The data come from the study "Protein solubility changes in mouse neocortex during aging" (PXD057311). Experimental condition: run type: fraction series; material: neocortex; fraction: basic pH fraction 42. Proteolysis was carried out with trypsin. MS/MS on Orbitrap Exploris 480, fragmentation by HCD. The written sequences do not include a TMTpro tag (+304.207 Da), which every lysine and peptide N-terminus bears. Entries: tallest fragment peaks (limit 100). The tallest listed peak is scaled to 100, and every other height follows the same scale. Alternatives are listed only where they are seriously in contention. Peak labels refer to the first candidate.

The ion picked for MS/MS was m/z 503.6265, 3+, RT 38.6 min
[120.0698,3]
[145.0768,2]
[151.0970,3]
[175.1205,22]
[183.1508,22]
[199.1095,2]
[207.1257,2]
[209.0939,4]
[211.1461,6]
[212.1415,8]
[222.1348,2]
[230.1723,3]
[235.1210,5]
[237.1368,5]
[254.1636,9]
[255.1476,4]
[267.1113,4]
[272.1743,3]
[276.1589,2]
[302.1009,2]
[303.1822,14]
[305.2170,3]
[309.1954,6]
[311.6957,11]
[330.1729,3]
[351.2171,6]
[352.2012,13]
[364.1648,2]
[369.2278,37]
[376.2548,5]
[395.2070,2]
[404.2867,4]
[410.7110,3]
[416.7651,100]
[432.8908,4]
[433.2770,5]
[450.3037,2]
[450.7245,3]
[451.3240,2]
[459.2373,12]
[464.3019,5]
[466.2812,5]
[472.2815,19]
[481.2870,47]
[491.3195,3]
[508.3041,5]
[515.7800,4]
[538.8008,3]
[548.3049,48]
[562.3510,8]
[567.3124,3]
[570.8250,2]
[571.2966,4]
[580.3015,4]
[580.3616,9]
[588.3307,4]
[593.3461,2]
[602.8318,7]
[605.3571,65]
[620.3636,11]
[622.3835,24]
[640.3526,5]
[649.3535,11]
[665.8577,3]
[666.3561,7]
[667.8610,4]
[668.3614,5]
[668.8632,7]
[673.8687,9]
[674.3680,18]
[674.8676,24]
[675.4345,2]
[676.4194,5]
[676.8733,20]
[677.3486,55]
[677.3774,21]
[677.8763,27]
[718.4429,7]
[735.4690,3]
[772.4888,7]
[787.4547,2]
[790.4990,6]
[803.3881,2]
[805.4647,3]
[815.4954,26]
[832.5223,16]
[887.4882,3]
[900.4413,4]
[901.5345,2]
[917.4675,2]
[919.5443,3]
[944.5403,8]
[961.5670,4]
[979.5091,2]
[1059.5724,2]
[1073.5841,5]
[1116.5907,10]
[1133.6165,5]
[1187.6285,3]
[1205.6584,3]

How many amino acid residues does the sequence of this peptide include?
11 residues long.

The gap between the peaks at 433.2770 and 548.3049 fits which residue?
Spacing 115.0279 -> aspartate (D), residue mass 115.0269.

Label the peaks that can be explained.
175.1205 (y1) | 272.1743 (y2) | 369.2278 (y3) | 622.3835 (y5) | 311.6957 (y5^2) | 735.4690 (y6) | 832.5223 (y7) | 416.7651 (y7^2) | 961.5670 (y8) | 481.2870 (y8^2) | 538.8008 (y9^2) | 1133.6165 (y10) | 567.3124 (y10^2) | 376.2548 (b1) | 433.2770 (b2) | 548.3049 (b3) | 677.3486 (b4) | 887.4882 (b6) | 570.8250 (b8^2) | 254.1636 (y2-18) | 255.1476 (y2-17) | 351.2171 (y3-18) | 352.2012 (y3-17) | 508.3041 (y4-17) | 605.3571 (y5-17) | 303.1822 (y5-17^2) | 718.4429 (y6-17) | 815.4954 (y7-17) | 944.5403 (y8-17) | 472.2815 (y8-18^2) | 1059.5724 (y9-17) | 1116.5907 (y10-17) | 649.3535 (a4) | 183.1508 (internal PL-28) | 211.1461 (internal PL) | 302.1009 (internal GDE) | 464.3019 (internal PLPR) | 305.2170 (tag ion)

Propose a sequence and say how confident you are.
* AGDEPLPRPPR (prob. 0.99)

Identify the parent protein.
SHC-transforming protein 3 (Shc3, Q61120), residues 9 to 19.

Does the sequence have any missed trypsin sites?
The peptide contains none.